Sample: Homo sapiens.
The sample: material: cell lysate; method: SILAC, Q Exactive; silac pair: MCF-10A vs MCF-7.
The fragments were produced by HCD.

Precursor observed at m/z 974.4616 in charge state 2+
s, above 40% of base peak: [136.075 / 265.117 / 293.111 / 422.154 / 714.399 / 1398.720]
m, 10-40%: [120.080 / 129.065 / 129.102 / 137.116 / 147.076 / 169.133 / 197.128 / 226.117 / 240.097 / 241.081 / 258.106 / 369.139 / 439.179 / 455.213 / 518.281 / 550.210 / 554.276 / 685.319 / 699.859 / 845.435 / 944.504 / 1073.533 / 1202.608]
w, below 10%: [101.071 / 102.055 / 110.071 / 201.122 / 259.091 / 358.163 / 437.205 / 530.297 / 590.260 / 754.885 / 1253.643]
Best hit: YEEQPVEEVMPVLEEK
Certainty: confident, 99%
Other possibilities: -
Modifications: none; Formula: C86H134N18O31S; Calculated mass: 1946.9183 Da; Error: -5.0 ppm; Explained intensity: 81%; Backbone bonds with an ion: 8 of 15; Organism: Homo sapiens; Observed mass: 1946.909 Da; Residues the ladder does not order: Y1-E2, P5-E7, P11-V12, L13-K16
Peak labels:
b2	293.111
y6	714.399
y12	1398.720
imm Y	136.075
a2	265.117
b3	422.154
y7	845.435
y1-H2O	129.102
int PV-CO	169.133
int EQ-H2O	240.097
int EQ	258.106
int QP	226.117
int PV	197.128
y8	944.504
int EE-H2O	241.081
y4	518.281
b4	550.210
int PVEEVM	685.319
y12²⁺	699.859
y9	1073.533
int PVEE	455.213
int PVEEV	554.276
int EE	259.091
imm E	102.055
y13-H2O²⁺	754.885
imm Q	101.071